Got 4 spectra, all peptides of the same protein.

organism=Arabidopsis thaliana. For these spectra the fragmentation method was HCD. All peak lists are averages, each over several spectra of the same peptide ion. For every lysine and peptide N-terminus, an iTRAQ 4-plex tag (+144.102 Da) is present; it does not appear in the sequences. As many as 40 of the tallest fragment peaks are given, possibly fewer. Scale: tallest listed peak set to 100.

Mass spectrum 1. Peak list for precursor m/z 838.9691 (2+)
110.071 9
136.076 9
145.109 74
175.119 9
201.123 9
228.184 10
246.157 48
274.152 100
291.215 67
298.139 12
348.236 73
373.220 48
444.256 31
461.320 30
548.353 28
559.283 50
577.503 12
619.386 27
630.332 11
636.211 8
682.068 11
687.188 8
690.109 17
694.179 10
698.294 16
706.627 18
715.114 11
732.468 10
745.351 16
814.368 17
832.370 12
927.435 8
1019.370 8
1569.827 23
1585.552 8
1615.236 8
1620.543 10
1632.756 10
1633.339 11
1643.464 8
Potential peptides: {"EVADADSLIASLGK": "99%"}
Assigned peaks: 291.215: y1 +K, 348.236: y2 +G, 461.320: y3 +L, 548.353: y4 +S, 619.386: y5 +A, 732.468: y6 +I, 274.152: b1 +E, 373.220: b2 +V, 444.256: b3 +A, 559.283: b4 +D, 745.351: b6 +AD, 814.368: b7-18, 246.157: a1, 201.123: internal SL, 145.109: cleaved tag

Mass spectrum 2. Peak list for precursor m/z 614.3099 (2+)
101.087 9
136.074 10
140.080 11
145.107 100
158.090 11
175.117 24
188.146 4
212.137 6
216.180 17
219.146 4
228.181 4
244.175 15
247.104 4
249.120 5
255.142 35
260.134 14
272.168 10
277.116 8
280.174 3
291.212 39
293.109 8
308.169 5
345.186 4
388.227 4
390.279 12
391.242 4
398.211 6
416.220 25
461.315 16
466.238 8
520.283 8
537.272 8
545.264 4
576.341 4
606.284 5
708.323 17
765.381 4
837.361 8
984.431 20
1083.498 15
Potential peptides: {"VFEYEGSPR": "99%"}
Assigned peaks: 175.117: y1 +R, 272.168: y2 +P, 416.220: y4 +GS, 545.264: y5 +E, 708.323: y6 +Y, 837.361: y7 +E, 984.431: y8 +F, 244.175: b1 +V, 391.242: b2 +F, 520.283: b3 +E, 158.090: y1-17, 255.142: y2-17, 398.211: y4-18, 216.180: a1, 249.120: internal FE-28, 277.116: internal FE, 293.109: internal EY, 136.074: imm(Y), 145.107: cleaved tag

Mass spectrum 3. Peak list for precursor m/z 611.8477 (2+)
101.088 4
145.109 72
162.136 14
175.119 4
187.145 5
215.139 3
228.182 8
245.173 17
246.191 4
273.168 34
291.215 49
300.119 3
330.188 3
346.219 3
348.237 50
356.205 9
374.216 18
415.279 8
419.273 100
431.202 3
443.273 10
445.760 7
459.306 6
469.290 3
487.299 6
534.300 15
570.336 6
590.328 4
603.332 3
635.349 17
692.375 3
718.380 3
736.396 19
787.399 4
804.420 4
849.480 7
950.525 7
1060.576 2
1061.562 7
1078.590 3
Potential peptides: {"QTLTTDAGK": "99%"}
Assigned peaks: 291.215: y1 +K, 348.237: y2 +G, 419.273: y3 +A, 534.300: y4 +D, 635.349: y5 +T, 736.396: y6 +T, 849.480: y7 +L, 950.525: y8 +T, 273.168: b1 +Q, 374.216: b2 +T, 487.299: b3 +L, 804.420: b6 +TTD, 718.380: y6-18, 356.205: b2-18, 469.290: b3-18, 570.336: b4-18, 787.399: b6-17, 245.173: a1, 346.219: a2, 459.306: a3, 603.332: p-17^2, 187.145: internal TL-28, 215.139: internal TL, 145.109: cleaved tag

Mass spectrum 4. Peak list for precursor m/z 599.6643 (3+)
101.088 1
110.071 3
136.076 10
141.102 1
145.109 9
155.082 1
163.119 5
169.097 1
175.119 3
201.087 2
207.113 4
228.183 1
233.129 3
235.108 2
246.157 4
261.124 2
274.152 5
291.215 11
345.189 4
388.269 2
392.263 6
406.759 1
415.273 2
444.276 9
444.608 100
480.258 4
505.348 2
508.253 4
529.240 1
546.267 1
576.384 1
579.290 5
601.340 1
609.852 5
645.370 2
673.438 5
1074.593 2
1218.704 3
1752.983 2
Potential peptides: {"EAYAPYERPALTK": "99%"}
Assigned peaks: 291.215: y1 +K, 392.263: y2 +T, 505.348: y3 +L, 576.384: y4 +A, 673.438: y5 +P, 415.273: y6^2 +R, 1218.704: y9 +PYE, 609.852: y9^2, 645.370: y10^2 +A, 274.152: b1 +E, 345.189: b2 +A, 508.253: b3 +Y, 579.290: b4 +A, 406.759: y6-17^2, 601.340: y9-17^2, 246.157: a1, 480.258: a3, 546.267: internal PYER, 136.076: imm(Y), 145.109: cleaved tag

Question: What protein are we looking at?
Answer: Monodehydroascorbate reductase, chloroplastic/mitochondrial (MDAR5, P92947).

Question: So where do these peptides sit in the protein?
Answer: EAYAPYERPALTK (95-107), QTLTTDAGK (160-168), EVADADSLIASLGK (202-215), VFEYEGSPR (401-409).

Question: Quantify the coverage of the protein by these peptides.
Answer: Coverage: 45 of 493 residues, 9%.